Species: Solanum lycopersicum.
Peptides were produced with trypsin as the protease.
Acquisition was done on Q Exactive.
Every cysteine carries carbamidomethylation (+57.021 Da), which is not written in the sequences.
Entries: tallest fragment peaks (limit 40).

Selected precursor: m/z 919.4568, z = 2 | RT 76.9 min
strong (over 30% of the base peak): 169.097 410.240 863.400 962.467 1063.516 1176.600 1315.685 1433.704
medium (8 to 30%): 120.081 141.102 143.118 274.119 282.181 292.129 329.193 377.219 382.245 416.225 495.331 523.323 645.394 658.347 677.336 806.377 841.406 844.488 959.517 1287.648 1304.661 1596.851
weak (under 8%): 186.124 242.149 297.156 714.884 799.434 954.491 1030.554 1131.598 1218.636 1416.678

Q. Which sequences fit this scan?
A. FSGIEQLTVGENFSPGR (99%)

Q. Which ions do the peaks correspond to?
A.
120.081	imm(F)
274.119	b3-H2O
292.129	b3
329.193	y3
416.225	y4
677.336	y6
806.377	y7
863.400	y8
962.467	y9
1063.516	y10
1176.600	y11
1304.661	y12
1416.678	y13-NH3
1433.704	y13
Looks chimeric with: GAIPALPSTADAQGLIAGSK (2+), giving b3 242.149, b5 410.240, b6 523.323, y7 645.394, y9 844.488, y10 959.517, y11 1030.554, y12 1131.598, y13 1218.636, y14 1315.685, y17 1596.851